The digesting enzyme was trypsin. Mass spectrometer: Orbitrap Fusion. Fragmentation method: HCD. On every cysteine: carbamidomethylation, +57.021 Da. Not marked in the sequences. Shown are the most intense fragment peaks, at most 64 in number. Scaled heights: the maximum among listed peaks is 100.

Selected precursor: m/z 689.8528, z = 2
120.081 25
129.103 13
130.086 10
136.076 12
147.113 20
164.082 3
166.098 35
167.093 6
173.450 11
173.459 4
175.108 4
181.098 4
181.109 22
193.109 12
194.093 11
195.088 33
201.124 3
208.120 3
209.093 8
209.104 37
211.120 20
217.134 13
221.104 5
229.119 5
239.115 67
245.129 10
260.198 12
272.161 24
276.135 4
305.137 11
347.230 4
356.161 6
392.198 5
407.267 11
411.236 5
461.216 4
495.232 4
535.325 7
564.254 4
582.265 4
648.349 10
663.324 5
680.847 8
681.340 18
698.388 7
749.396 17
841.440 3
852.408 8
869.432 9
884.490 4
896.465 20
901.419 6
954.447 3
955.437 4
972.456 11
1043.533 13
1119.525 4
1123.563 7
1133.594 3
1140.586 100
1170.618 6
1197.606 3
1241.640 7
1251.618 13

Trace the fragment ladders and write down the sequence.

With m/z 689.8528 and charge 2+, the precursor has a neutral mass of 1377.691 Da.

y series (read from the C-terminus; start 19.018, water plus a proton):
y1 147.113: +128.095 = K
y2 260.198: +113.085 = L/I
y3 407.267: +147.069 = F
y 535.325: +128.058 = a mass that would fit Q, or A + G
y 698.388: +163.063 = Y
y 884.490: +186.102 = a mass that would fit S + V
y 1170.618: +286.128 = a gap (residues unknown)
Intact peptide (MH+) less the final y ion: 208.08 = a mass that would fit A + H

Reading the b ions from the N-terminus, with a proton (1.007) as the start:
b2 209.104: +208.097 = a mass that would fit A + H
b 495.232: +286.128 = a gap (residues unknown)
b 582.265: +87.033 = S
b 681.340: +99.075 = V
b 901.419: +220.079 = a mass that would fit G + Y
b 972.456: +71.037 = A
b 1119.525: +147.069 = F
Remaining mass between the last b ion and MH+ - H2O: 241.16 = a mass that would fit K + L/I

Across the two ladders, b 901.419 to the complement of y 535.325: 57.04 = G

Reading, N- to C-terminus: [208.097 Da][286.128 Da]SVYGAFLK (unresolved stretches are given as masses). Each L may be isoleucine.

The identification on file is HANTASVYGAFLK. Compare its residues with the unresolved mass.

Gap 208.097 -> HA (208.096)
Gap 286.128 -> NTA (286.128)
Calculated mass 1377.704 Da; observed 1377.691 Da.

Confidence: 0.90
Explained peaks:
mz,ion
120.081,imm F
129.103,y(1)-H2O+
130.086,y(1)-NH3+
136.076,imm Y
147.113,y(1)+
181.109,a(2)+
209.104,b(2)+
260.198,y(2)+
276.135,int. GAF
305.137,b(3)-H2O+
407.267,y(3)+
495.232,b(5)+
535.325,y(5)+
564.254,b(6)-H2O+
582.265,b(6)+
663.324,b(7)-H2O+
681.340,b(7)+
698.388,y(6)+
884.490,y(8)+
901.419,b(9)+
954.447,b(10)-H2O+
955.437,b(10)-NH3+
972.456,b(10)+
1119.525,b(11)+
1170.618,y(11)+